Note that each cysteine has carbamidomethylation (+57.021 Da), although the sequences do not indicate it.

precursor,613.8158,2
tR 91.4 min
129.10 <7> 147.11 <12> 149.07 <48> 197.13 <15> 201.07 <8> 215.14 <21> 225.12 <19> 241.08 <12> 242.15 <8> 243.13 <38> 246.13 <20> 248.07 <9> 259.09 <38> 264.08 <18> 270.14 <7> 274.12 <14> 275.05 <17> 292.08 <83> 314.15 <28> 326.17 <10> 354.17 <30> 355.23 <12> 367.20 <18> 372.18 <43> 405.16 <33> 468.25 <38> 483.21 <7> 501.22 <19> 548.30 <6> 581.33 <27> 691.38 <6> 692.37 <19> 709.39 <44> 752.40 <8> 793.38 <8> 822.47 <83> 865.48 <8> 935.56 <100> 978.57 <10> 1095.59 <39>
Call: MCLLQITGYK
Posterior probability: 0.99
Modified residues: only the fixed ones | Elemental formula: C54H91N13O15S2 | Monoisotopic mass: 1225.6199 Da | Precursor error: -2.3 ppm | Bond coverage: 8 of 9 | Measured neutral mass: 1225.617 Da | Order not fixed by the main ion series: G8-Y9
Matched peaks:
129.10 <7>[y(1)-H2O] 147.11 <12>[y(1)] 149.07 <48>[?] 197.13 <15>[internal IT-H2O] 201.07 <8>[?] 215.14 <21>[internal IT] 225.12 <19>[?] 241.08 <12>[?] 242.15 <8>[internal LQ] 243.13 <38>[?] 246.13 <20>[internal CL-CO] 248.07 <9>[?] 259.09 <38>[?] 264.08 <18>[a(2)] 270.14 <7>[?] 274.12 <14>[internal CL] 275.05 <17>[?] 292.08 <83>[b(2)] 314.15 <28>[?] 326.17 <10>[?] 354.17 <30>[?] 355.23 <12>[internal LLQ] 367.20 <18>[y(3)] 372.18 <43>[?] 405.16 <33>[b(3)] 468.25 <38>[y(4)] 483.21 <7>[?] 501.22 <19>[?] 548.30 <6>[y(9)^2] 581.33 <27>[y(5)] 691.38 <6>[y(6)-H2O] 692.37 <19>[y(6)-NH3] 709.39 <44>[y(6)] 752.40 <8>[?] 793.38 <8>[?] 822.47 <83>[y(7)] 865.48 <8>[?] 935.56 <100>[y(8)] 978.57 <10>[?] 1095.59 <39>[y(9)]

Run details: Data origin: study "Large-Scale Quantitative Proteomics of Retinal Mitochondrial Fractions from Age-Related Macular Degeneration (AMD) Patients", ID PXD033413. The material is from Homo sapiens. Sample details: material: retinal pigment epithelium, organelle-enriched fraction; clinical group: early AMD (Minnesota Grading System stage 2). Digested with trypsin. The data come from Orbitrap Fusion Lumos.